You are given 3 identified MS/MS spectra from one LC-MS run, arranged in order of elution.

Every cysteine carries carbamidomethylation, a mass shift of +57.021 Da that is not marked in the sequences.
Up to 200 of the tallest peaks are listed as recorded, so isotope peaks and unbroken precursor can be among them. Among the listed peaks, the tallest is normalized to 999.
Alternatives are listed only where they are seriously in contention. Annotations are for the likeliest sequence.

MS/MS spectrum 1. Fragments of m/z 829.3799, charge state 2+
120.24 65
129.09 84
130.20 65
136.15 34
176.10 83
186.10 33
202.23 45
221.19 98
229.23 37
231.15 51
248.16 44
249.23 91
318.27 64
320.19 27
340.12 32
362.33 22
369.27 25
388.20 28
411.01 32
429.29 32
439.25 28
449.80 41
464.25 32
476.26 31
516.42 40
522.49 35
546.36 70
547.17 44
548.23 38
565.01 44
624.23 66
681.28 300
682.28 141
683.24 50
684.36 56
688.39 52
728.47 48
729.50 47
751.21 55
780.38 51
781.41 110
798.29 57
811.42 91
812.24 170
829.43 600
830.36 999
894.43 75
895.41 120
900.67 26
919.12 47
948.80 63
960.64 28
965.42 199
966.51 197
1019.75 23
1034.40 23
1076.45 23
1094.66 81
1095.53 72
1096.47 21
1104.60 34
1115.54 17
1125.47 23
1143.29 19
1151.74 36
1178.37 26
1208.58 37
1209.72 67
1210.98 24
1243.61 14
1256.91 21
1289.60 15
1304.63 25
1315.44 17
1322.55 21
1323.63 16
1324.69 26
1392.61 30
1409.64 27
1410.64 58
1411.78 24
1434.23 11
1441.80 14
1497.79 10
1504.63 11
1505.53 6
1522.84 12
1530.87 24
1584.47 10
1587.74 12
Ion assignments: 129.09 (y1-18), 221.19 (a2), 248.16 (y2), 249.23 (b2), 318.27 (b3-18), 362.33 (y3), 546.36 (b5-18), 624.23 (y5), 681.28 (y6), 682.28 (y6 13C), 780.38 (y7), 894.43 (y8), 965.42 (y9), 1034.40 (b10), 1076.45 (y10-18), 1094.66 (y10), 1095.53 (y10 13C), 1208.58 (y11), 1304.63 (y12-18), 1322.55 (y12), 1323.63 (y12 13C), 1409.64 (y13), 1410.64 (b13), 1411.78 (b13 13C)
Ranked matches:
1. FTSNNEANVGS[+27.9949]FNTK [probable, 85%]
Modified residues: formylation on S11
Monoisotopic mass: 1656.7380 Da
Backbone bonds with an ion: 11 of 14
Neutral mass: 1656.745 Da

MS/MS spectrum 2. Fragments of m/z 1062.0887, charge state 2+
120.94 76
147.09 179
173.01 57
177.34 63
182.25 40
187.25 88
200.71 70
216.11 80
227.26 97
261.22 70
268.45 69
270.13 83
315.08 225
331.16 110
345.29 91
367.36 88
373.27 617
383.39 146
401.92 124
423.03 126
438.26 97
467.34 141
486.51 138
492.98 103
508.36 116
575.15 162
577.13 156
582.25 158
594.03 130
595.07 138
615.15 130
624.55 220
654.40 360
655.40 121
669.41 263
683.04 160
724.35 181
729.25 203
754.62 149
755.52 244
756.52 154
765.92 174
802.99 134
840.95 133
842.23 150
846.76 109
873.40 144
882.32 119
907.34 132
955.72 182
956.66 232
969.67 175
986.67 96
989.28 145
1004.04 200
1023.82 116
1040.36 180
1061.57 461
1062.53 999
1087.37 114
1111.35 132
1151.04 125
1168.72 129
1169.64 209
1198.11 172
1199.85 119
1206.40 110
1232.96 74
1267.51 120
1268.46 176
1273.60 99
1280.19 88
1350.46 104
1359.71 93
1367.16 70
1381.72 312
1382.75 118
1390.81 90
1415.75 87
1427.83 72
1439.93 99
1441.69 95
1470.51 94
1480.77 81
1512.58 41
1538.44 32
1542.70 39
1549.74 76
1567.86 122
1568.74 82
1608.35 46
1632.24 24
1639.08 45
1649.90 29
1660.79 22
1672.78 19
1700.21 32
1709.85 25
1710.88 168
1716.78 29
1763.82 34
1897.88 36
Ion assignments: 147.09 (y1), 173.01 (b2), 216.11 (a3), 373.27 (y3), 467.34 (b6-18), 486.51 (y4), 654.40 (y6), 655.40 (y6 13C), 724.35 (b9-18), 755.52 (y7), 756.52 (y7 13C), 955.72 (b11), 969.67 (y9), 1168.72 (y11), 1381.72 (y13), 1382.75 (y13 13C), 1480.77 (y14), 1567.86 (y15), 1568.74 (y15 13C), 1639.08 (y16), 1709.85 (y17), 1763.82 (y18-17)
Ranked matches:
1. TAAVAAASVNVQATITPALPEK [confident, 98%]
Modified residues: none
Monoisotopic mass: 2122.1634 Da
Backbone bonds with an ion: 13 of 21
Neutral mass: 2122.163 Da

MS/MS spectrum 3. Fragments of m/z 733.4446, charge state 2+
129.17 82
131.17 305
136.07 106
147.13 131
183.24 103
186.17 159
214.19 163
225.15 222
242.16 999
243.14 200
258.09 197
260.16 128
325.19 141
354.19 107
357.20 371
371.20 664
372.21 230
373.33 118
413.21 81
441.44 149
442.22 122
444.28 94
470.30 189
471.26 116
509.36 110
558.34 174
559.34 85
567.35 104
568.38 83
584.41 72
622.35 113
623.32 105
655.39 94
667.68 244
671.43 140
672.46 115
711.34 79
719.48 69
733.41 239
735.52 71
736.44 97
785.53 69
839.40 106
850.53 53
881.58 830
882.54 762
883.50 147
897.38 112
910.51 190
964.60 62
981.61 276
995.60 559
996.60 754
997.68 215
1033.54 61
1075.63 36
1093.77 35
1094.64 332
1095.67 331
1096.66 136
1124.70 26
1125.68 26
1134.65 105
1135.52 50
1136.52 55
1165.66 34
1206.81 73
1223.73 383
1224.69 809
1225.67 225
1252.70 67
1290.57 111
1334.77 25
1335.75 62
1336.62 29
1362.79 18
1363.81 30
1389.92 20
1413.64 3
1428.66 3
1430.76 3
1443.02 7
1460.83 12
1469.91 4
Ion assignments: 129.17 (y1-18), 147.13 (y1), 214.19 (a2), 225.15 (b2-17), 242.16 (b2), 260.16 (y2), 354.19 (b3-17), 371.20 (b3), 372.21 (b3 13C), 441.44 (y8^2), 444.28 (y4), 470.30 (b4), 558.34 (y5), 559.34 (y5 13C), 567.35 (b5-17), 584.41 (b5), 671.43 (y6), 881.58 (y8), 995.60 (y9), 1075.63 (b10-17), 1094.64 (y10), 1206.81 (y11-17), 1223.73 (y11), 1334.77 (y12-17)
Ranked matches:
1. IQEVNPLLNALIK as its M+1 isotope [confident, 99%]
Modified residues: none
Monoisotopic mass: 1463.8712 Da
Backbone bonds with an ion: 9 of 12
Neutral mass: 1464.875 Da (M+1 peak)

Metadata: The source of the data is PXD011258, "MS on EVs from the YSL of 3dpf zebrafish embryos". Organism: Danio rerio. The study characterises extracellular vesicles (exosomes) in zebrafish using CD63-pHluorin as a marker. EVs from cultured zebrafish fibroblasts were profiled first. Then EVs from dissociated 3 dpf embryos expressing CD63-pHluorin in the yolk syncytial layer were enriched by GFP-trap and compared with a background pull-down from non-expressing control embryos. The sample: material: extracellular vesicles. Protein digestion was performed with trypsin. Measured on LTQ Orbitrap (HCD). The fragment scans are low resolution (about ±0.5 m/z).